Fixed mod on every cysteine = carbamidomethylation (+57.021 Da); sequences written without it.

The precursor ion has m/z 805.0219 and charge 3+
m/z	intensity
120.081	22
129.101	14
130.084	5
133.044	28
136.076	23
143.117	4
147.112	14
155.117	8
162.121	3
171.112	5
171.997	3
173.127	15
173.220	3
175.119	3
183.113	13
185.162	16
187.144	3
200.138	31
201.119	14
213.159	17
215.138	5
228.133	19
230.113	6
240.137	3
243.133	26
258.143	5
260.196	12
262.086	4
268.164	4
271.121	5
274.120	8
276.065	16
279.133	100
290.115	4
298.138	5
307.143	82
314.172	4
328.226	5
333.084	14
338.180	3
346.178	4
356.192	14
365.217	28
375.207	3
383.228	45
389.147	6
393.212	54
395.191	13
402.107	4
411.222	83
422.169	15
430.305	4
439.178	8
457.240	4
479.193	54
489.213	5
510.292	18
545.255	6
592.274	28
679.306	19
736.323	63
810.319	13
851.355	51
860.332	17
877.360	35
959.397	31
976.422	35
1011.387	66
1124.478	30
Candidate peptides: {"NLQTCMEVLEALCDGSLGDCK": "99%"}
Elemental formula: C96H161N27O37S4 | Monoisotopic mass: 2412.0430 Da | Error: +0.4 ppm | Share of listed intensity explained: 60% | From protein: N-alpha-acetyltransferase 15, NatA auxiliary subunit (Naa15, Q80UM3) | Position in protein: 797-817 | Measured neutral mass: 2412.044 Da | Stretches of unproven order: N1-L2, C5-E7, L9-A11
Peak labels: 147.112 is y1, 307.143 is y2, 422.169 is y3, 479.193 is y4, 592.274 is y5, 679.306 is y6, 736.323 is y7, 851.355 is y8, 1011.387 is y9, 1124.478 is y10, 228.133 is b2, 356.192 is b3, 457.240 is b4, 877.360 is b7, 976.422 is b8, 129.101 is y1-18, 130.084 is y1-17, 290.115 is y2-17, 338.180 is b3-18, 860.332 is b7-17, 959.397 is b8-17, 200.138 is a2, 143.117 is internal LG-28, 171.112 is internal LG, 185.162 is internal VL-28, 213.159 is internal VL, 215.138 is internal LE-28, 230.113 is internal QT, 243.133 is internal LE, 258.143 is internal GSL, 262.086 is internal TC, 274.120 is internal LC, 276.065 is internal CD, 314.172 is internal LEA, 333.084 is internal CDG, 389.147 is internal LCD, 133.044 is immonium C(cam)

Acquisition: Taxon: Mus musculus. The sample: material: neural stem cell line from fetal forebrain. Proteolysis was carried out with trypsin. MS used: Q Exactive.